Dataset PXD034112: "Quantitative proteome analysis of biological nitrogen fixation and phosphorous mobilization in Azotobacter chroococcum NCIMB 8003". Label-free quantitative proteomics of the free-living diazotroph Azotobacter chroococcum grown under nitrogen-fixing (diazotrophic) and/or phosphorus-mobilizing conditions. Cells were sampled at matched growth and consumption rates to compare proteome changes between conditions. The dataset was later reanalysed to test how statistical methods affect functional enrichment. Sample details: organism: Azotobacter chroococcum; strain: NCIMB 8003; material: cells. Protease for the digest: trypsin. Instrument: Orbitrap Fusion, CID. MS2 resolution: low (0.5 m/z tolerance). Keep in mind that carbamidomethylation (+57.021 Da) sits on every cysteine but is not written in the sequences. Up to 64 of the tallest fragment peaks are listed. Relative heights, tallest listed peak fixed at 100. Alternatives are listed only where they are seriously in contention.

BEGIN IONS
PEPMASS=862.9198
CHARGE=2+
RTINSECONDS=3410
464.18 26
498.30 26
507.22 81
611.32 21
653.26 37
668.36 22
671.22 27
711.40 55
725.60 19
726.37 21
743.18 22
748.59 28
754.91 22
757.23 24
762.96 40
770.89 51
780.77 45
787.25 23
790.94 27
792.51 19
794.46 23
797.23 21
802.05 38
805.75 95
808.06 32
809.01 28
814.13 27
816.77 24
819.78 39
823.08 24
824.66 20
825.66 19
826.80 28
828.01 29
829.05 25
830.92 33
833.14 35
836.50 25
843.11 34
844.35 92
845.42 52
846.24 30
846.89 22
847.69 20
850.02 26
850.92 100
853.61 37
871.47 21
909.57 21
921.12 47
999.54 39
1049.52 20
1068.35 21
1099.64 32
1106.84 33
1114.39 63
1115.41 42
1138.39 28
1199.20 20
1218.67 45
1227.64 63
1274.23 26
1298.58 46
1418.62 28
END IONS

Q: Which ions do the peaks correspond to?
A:
507.22 y4
711.40 y6 +GF
871.47 y7 +C
999.54 y8 +Q
1114.39 y9 +D
1227.64 y10 +L
1298.58 y11 +A
770.89 y13 2+ +NQ
498.30 b5
611.32 b6 +L
726.37 b7 +D
1218.67 b11
1418.62 b13 +SL
836.50 b8-H2O
853.61 p-H2O 2+
1115.41 y9 13C

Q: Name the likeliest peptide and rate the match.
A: AINQALDQCGFSLCK
Probability correct: 99%
Other candidates: none

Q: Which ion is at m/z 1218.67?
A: m/z 1218.67 is assigned as b11, that is, the first 11 residues (AINQALDQCGF), charge 1+.

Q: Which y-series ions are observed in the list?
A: y4, y6, y7, y8, y9, y10, y11 and y13.

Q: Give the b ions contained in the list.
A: b5, b6, b7, b11 and b13.

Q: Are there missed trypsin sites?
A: No missed cleavages.